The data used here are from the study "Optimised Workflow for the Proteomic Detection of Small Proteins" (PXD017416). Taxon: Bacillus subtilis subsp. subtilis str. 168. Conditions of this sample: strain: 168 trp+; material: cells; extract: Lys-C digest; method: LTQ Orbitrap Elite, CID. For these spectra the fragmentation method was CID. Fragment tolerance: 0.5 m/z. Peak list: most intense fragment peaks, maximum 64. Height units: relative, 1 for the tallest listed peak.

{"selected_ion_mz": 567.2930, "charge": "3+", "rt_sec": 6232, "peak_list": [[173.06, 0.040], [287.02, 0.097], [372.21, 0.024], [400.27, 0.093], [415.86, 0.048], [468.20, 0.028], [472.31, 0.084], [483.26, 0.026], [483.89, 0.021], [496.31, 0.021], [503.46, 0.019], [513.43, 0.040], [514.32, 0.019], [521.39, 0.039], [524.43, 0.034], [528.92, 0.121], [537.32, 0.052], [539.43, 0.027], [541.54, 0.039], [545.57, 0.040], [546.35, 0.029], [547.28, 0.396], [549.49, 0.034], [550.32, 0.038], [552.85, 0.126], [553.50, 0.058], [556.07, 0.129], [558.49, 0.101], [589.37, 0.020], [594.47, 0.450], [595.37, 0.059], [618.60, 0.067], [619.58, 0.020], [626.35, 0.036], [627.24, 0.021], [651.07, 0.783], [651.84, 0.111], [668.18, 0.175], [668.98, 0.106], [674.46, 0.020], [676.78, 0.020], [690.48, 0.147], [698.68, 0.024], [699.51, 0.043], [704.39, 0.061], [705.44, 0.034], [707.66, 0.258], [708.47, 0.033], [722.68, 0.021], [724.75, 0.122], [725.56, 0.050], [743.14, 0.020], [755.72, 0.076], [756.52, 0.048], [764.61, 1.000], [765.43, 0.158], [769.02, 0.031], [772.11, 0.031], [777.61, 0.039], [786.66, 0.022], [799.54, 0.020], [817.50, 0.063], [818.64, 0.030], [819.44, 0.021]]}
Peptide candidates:
  (+43.01)-ENLLMLIRHC(+57.02)TEK - 85%
Mods: carbamylation on the N-terminus and carbamidomethylation on C10; Formula: C71H122N22O22S2; Calculated mass: 1698.8545 Da; Order not shown by the fragments: C10-E12
Fragment ions: 173.06 is b(1)+ | 287.02 is b(2)+ | 372.21 is a(3)+ | 400.27 is b(3)+ | 415.86 is y(6)++ | 472.31 is y(7)++ or y(11)+++ | 496.31 is b(4)-NH3+ | 513.43 is b(4)+ | 528.92 is y(8)++ | 537.32 is y(4)+ | 594.47 is y(9)++ | 626.35 is b(5)-H2O+ | 651.07 is y(10)++ | 674.46 is y(5)+ | 707.66 is y(11)++ | 764.61 is y(12)++ | 777.61 is b(12)++